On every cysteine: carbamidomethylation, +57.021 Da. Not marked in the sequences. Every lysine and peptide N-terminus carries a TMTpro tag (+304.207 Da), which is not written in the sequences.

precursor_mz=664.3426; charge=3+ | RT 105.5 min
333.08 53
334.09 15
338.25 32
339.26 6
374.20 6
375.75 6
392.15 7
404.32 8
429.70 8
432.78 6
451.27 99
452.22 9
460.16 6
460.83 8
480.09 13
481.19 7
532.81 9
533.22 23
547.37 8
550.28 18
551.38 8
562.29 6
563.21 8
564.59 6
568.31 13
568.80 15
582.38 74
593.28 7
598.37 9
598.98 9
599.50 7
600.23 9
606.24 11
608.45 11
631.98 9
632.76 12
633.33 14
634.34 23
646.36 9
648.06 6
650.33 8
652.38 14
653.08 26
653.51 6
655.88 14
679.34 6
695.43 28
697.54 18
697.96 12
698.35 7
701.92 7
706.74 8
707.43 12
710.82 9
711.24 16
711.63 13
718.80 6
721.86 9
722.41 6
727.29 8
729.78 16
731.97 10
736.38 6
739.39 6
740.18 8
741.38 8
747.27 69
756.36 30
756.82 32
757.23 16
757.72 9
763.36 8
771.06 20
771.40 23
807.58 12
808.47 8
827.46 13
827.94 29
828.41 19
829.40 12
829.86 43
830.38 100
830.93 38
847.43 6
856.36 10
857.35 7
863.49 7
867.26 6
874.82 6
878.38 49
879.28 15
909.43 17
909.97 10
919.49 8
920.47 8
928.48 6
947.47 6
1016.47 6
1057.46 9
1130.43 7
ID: QNLFQEAEEFLYR
Certainty: good
Chemical formula: C85[13C]7H136N20[15N]2O27
Calculated mass: 1990.0121 Da
Precursor mass error: -3.1 ppm
Share of listed intensity explained: 18%
Backbone bonds with an ion: 8 of 12
Protein match: Proteasome activator complex subunit 2 (PSME2, Q9UL46)
Protein's organism: Homo sapiens
Precursor neutral mass: 1990.006 Da
Marked peaks: 338.25: y2; 451.27: y3; 598.37: y4; 727.29: y5; 856.36: y6; 547.37: b2; 807.58: b4; 532.81: b6^2; 568.31: b7^2; 632.76: b8^2; 697.54: b9^2; 827.46: b11^2; 771.06: b10^2 or y12-H2O^2; 452.22: y3 iso1; 808.47: b4 iso1; 857.35: y6 iso1

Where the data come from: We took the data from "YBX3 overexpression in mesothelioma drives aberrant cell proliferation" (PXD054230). Sample source (organism): Homo sapiens. Sample conditions: material: cultured cells; mixed conditions: mesothelioma patient-derived cell lines 7T, 8T, 13T and healthy primary control cells. The proteins had been digested by trypsin. For these measurements the instrument was Orbitrap Fusion Lumos and fragmentation was done by CID. The fragment scans are low resolution (about ±0.5 m/z).